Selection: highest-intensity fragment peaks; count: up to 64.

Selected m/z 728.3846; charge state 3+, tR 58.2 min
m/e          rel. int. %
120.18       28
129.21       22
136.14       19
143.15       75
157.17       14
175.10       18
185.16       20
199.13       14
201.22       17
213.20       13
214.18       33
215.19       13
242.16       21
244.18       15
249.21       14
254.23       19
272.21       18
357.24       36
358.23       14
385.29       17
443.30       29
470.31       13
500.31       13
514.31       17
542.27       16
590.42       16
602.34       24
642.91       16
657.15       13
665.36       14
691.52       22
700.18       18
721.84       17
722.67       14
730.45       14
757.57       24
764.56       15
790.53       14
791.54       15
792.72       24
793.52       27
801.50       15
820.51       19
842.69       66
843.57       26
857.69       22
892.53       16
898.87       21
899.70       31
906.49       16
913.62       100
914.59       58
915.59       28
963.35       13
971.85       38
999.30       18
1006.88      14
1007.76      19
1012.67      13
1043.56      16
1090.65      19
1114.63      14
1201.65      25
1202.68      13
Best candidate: [+57.0215]-IADLEAALQSAQNAKGELQR - leaning, 80%
Measured neutral mass: 2182.132 Da
Peak assignments: 175.10 y(1), 602.34 y(5), 730.45 y(6), 801.50 y(7), 1043.56 y(9), 1114.63 y(10), 1201.65 y(11), 665.36 y(12) 2+, 721.84 y(13) 2+, 757.57 y(14) 2+, 857.69 y(16) 2+, 971.85 y(18) 2+, 242.16 b(2), 357.24 b(3), 470.31 b(4), 791.54 b(15) 2+, 157.17 y(1)-H2O, 143.15 a(1), 214.18 a(2), 1202.68 y(11) isotope

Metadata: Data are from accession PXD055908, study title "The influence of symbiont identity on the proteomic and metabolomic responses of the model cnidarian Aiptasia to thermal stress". The sample was prepared from Exaiptasia diaphana. Conditions of this sample: material: host tissue fraction (symbionts removed). Digestion enzyme: trypsin. Which instrument and fragmentation? Orbitrap Fusion Lumos and HCD. MS2 resolution: low (0.5 m/z tolerance).